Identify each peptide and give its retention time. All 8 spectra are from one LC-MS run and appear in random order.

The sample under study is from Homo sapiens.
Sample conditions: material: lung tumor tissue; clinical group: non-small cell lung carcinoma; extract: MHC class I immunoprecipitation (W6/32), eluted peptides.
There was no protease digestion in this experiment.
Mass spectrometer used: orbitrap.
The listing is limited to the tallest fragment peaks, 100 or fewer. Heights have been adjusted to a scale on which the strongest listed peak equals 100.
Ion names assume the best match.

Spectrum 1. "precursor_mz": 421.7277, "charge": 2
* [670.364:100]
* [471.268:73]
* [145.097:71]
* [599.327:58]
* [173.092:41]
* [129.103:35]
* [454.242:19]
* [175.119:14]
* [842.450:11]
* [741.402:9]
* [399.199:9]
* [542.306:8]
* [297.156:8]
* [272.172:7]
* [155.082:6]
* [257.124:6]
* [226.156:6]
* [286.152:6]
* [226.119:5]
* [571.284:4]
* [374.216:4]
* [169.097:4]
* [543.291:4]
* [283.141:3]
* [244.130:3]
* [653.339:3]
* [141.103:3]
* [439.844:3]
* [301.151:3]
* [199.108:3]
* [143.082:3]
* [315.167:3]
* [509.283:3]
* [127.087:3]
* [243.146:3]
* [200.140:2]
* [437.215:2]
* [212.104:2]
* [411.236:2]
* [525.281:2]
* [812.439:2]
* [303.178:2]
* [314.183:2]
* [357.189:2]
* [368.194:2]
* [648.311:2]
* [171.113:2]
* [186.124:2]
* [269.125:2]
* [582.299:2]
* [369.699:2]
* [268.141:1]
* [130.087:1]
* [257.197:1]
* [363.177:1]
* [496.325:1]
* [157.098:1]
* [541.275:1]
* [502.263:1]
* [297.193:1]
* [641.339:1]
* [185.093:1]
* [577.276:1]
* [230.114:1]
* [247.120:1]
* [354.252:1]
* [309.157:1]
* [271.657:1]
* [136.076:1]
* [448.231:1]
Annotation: 175.12: y1; 303.18: y2; 374.22: y3; 471.27: y4; 542.31: y5; 271.66: y5^2; 599.33: y6; 670.36: y7; 741.40: y8; 173.09: b2; 244.13: b3; 301.15: b4; 286.15: y2-NH3; 357.19: y3-NH3; 454.24: y4-NH3; 525.28: y5-NH3; 582.30: y6-NH3; 653.34: y7-NH3; 155.08: b2-H2O; 226.12: b3-H2O; 283.14: b4-H2O; 145.10: a2; 842.45: precursor; 141.10: internal AP-CO; 143.08: internal AA; 169.10: internal AP; 297.16: internal PAQ; 368.19: internal APAQ
Ranking:
  TAAGAPAQR, probability 99%
Eluted at 13.2 min

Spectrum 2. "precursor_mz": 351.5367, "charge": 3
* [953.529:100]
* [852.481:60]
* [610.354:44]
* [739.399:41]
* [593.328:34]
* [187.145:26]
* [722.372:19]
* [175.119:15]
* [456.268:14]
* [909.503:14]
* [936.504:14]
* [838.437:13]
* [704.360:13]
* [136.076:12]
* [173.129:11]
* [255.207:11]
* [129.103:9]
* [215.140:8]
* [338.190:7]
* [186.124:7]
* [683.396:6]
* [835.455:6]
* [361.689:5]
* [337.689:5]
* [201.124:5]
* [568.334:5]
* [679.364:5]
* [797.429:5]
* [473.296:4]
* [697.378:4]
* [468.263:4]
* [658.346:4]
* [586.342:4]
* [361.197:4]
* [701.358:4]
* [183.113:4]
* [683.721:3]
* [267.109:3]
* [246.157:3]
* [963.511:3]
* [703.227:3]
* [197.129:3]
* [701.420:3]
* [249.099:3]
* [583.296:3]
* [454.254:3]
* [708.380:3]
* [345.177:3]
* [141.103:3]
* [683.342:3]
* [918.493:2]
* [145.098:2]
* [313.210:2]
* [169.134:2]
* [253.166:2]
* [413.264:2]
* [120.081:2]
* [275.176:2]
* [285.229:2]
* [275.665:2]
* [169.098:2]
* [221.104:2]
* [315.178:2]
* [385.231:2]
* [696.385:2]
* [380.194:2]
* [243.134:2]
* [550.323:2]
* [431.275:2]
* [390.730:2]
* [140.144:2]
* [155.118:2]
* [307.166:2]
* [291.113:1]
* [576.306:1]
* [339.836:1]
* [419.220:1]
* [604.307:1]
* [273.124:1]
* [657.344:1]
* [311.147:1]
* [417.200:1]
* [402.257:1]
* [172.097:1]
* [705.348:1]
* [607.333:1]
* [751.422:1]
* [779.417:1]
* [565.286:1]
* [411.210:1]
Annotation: 175.12: y1; 246.16: y2; 402.26: y3; 473.30: y4; 610.35: y5; 739.40: y6; 852.48: y7; 953.53: y8; 201.12: b2; 385.23: y3-NH3; 456.27: y4-NH3; 593.33: y5-NH3; 722.37: y6-NH3; 361.20: y6-H2O^2; 361.69: y6-NH3^2; 835.46: y7-NH3; 936.50: y8-NH3; 468.26: y8-H2O^2; 183.11: b2-H2O; 173.13: a2; 187.15: internal TI-CO; 197.13: internal TI-H2O; 215.14: internal TI; 243.13: internal IE; 249.10: internal EH-H2O; 267.11: internal EH; 380.19: internal IEH
Ranking:
  VTIEHARAR, probability 99%
Eluted at 16.9 min

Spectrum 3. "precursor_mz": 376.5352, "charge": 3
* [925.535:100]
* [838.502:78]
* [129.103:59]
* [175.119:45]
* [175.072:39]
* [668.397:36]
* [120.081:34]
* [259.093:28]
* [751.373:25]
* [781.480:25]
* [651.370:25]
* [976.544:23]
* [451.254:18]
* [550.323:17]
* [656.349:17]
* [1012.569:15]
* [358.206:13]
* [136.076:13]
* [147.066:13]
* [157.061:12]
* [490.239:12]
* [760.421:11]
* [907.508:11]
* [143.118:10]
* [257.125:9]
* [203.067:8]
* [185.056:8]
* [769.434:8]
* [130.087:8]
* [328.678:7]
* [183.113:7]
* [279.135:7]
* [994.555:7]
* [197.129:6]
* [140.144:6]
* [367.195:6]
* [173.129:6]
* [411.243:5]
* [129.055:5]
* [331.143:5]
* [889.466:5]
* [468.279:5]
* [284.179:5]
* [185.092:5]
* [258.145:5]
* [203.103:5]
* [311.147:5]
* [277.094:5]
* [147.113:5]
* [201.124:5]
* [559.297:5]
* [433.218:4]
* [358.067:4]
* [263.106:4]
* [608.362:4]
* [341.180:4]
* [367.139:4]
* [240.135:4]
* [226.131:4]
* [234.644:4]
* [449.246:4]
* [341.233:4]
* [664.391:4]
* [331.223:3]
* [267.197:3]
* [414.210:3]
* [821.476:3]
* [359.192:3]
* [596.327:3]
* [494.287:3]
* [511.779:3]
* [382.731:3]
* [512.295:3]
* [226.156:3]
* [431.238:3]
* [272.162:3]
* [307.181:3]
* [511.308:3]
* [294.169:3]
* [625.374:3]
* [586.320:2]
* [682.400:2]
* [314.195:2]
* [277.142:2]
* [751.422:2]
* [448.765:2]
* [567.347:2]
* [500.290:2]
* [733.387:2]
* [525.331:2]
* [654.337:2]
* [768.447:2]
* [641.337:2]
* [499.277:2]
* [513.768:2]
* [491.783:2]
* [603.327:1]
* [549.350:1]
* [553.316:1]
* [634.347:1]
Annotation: 175.12: y1; 331.22: y2; 468.28: y3; 234.64: y3^2; 567.35: y4; 284.18: y4^2; 668.40: y5; 781.48: y6; 838.50: y7; 925.54: y8; 1012.57: y9; 203.07: b2; 314.20: y2-NH3; 451.25: y3-NH3; 226.13: y3-NH3^2; 550.32: y4-NH3; 651.37: y5-NH3; 382.73: y6-NH3^2; 821.48: y7-NH3; 411.24: y7-NH3^2; 994.56: y9-H2O; 185.06: b2-H2O; 175.07: a2; 173.13: internal TV-CO; 183.11: internal TV-H2O; 201.12: internal TV; 240.14: internal SGL-H2O; 258.15: internal SGL; 272.16: internal GLT; 294.17: internal HR; 359.19: internal SGLT; 494.29: internal TVHR
Ranking:
  DSSGLTVHRR, probability 99%
Eluted at 18.8 min

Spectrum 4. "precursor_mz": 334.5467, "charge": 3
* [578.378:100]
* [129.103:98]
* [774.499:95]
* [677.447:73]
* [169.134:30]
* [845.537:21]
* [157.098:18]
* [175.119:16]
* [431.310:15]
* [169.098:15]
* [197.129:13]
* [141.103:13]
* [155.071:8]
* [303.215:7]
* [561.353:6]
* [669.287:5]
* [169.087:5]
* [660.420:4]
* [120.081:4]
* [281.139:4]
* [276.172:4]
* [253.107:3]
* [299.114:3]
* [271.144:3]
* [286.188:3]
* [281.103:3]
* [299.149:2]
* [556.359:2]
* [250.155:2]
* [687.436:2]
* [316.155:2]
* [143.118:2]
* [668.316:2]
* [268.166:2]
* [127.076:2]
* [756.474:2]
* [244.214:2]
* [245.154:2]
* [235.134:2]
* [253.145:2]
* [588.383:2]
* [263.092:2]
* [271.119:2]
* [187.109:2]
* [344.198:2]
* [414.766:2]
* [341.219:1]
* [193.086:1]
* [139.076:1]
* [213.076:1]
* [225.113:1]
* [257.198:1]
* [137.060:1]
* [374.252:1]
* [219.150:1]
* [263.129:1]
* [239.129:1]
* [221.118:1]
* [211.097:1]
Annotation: 175.12: y1; 303.22: y2; 431.31: y3; 578.38: y4; 677.45: y5; 774.50: y6; 845.54: y7; 157.10: b2; 286.19: y2-NH3; 561.35: y4-NH3; 660.42: y5-NH3; 129.10: a2; 141.10: internal AP-CO; 169.10: internal AP; 169.13: internal PV-CO; 197.13: internal PV; 257.20: internal KK; 268.17: internal VAP; 276.17: internal FK; 344.20: internal PVF; 120.08: Imm-F
Ranking:
  GVAPVFKKR, probability 99%
Eluted at 31.2 min

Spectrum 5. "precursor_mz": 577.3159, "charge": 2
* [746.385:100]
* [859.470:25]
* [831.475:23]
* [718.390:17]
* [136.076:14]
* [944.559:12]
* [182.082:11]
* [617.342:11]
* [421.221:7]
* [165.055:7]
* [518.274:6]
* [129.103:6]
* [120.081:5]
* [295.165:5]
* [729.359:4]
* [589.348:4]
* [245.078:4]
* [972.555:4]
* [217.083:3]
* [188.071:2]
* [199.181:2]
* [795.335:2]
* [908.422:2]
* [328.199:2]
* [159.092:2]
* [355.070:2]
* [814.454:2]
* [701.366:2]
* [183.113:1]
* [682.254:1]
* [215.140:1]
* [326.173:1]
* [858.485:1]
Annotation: 182.08: y1; 295.17: y2; 421.22: b3; 518.27: b4; 617.34: b5; 746.39: b6; 859.47: b7; 972.56: b8; 729.36: b6-NH3; 589.35: a5; 718.39: a6; 831.48: a7; 944.56: a8; 326.17: internal PVE; 136.08: Imm-Y
Ranking:
  RTYPVEILY, probability 99%
Eluted at 96.0 min

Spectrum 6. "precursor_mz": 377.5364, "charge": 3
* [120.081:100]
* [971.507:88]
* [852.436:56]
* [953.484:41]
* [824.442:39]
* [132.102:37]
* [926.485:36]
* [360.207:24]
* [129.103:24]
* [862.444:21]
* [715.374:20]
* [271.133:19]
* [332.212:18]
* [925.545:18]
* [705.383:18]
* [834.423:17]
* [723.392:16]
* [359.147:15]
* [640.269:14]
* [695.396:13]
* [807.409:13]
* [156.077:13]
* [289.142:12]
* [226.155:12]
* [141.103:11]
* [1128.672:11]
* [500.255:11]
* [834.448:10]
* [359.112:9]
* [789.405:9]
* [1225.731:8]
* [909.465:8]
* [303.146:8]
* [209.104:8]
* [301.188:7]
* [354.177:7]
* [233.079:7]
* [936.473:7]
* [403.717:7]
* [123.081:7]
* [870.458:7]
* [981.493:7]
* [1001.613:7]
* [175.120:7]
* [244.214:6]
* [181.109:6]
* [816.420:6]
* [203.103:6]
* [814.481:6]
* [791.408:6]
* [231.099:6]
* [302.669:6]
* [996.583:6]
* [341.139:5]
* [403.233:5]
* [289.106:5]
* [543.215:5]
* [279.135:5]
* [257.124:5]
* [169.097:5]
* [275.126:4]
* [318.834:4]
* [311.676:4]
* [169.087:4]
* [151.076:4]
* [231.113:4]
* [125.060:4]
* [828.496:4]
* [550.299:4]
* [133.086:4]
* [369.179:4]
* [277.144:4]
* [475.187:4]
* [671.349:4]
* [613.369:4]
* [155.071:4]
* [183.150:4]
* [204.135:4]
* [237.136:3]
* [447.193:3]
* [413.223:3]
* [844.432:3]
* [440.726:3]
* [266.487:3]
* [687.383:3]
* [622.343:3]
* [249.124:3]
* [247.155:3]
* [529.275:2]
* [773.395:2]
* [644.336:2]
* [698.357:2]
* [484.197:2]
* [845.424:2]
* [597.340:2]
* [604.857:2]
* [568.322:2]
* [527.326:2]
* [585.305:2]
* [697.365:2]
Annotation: 132.10: y1; 209.10: b2; 247.16: b4^2; 622.34: b5; 311.68: b5^2; 723.39: b6; 852.44: b7; 500.26: b8^2; 302.67: b5-H2O^2; 705.38: b6-H2O; 834.42: b7-H2O; 981.49: b8-H2O; 181.11: a2; 695.40: a6; 824.44: a7; 120.08: Imm-F
Ranking:
  HARKETEFL, probability 99%
Eluted at 54.0 min

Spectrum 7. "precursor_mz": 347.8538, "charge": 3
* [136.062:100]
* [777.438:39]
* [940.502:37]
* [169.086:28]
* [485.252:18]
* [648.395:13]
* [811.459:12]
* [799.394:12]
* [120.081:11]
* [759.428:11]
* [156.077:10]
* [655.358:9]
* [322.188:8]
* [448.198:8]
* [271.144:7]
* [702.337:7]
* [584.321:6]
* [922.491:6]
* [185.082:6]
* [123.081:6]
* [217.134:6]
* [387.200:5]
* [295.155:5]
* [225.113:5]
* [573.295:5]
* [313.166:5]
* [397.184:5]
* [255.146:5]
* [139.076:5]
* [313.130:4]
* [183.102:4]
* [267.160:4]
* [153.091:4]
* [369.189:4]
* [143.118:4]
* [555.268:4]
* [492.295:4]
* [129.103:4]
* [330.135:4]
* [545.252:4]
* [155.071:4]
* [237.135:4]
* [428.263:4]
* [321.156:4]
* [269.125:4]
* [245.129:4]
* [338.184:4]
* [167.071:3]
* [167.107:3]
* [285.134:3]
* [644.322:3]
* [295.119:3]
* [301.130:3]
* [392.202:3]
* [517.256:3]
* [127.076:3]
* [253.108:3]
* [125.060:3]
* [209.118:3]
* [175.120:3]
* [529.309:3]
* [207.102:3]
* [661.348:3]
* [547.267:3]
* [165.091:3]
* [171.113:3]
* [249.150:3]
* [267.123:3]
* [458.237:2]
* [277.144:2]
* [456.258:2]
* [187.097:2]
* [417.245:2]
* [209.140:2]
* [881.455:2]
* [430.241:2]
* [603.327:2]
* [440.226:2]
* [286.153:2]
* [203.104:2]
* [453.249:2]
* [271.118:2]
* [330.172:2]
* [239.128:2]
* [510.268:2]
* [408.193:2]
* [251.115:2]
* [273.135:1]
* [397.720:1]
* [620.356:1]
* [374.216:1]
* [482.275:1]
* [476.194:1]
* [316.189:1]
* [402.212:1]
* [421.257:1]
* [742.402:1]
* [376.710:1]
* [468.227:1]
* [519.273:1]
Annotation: 338.18: y2; 485.25: y3; 584.32: y4; 655.36: y5; 811.46: y6; 940.50: y7; 387.20: b3; 458.24: b4; 321.16: y2-NH3; 468.23: y3-NH3; 397.72: y6-NH3^2; 922.49: y7-H2O; 369.19: b3-H2O; 440.23: b4-H2O; 203.10: a2; 430.24: a4; 456.26: internal ERAV; 120.08: Imm-F
Ranking:
  TERAVFRY, probability 99%
Eluted at 57.4 min

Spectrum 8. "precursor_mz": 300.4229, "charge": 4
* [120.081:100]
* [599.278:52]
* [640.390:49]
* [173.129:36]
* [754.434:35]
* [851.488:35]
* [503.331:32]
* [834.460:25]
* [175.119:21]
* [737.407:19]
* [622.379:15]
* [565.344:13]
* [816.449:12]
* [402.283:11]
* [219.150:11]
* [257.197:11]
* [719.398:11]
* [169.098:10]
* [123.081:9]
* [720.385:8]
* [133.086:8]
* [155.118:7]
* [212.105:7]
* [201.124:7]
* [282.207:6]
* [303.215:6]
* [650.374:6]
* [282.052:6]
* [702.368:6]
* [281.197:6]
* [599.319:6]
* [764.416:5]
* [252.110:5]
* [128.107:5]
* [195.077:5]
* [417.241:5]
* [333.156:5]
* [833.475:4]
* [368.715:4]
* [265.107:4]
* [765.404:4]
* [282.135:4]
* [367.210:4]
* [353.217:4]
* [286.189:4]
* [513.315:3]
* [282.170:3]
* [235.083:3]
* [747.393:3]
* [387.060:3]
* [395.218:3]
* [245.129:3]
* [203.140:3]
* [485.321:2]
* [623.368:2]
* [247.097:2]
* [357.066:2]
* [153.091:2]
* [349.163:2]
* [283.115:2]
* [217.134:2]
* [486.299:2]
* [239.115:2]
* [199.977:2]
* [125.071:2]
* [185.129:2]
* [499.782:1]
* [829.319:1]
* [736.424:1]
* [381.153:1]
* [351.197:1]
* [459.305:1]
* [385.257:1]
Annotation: 175.12: y1; 303.22: y2; 402.28: y3; 503.33: y4; 640.39: y5; 754.43: y6; 851.49: y7; 499.78: y8^2; 201.12: b2; 286.19: y2-NH3; 385.26: y3-NH3; 485.32: y4-H2O; 622.38: y5-H2O; 623.37: y5-NH3; 736.42: y6-H2O; 737.41: y6-NH3; 368.72: y6-H2O^2; 833.48: y7-H2O; 834.46: y7-NH3; 417.24: y7-H2O^2; 173.13: a2; 212.11: internal PN; 217.13: internal FP-CO; 239.12: internal HT; 245.13: internal FP; 252.11: internal NH; 349.16: internal PNH; 120.08: Imm-F
Ranking:
  TVFPNHTVKR, probability 99%
Eluted at 30.2 min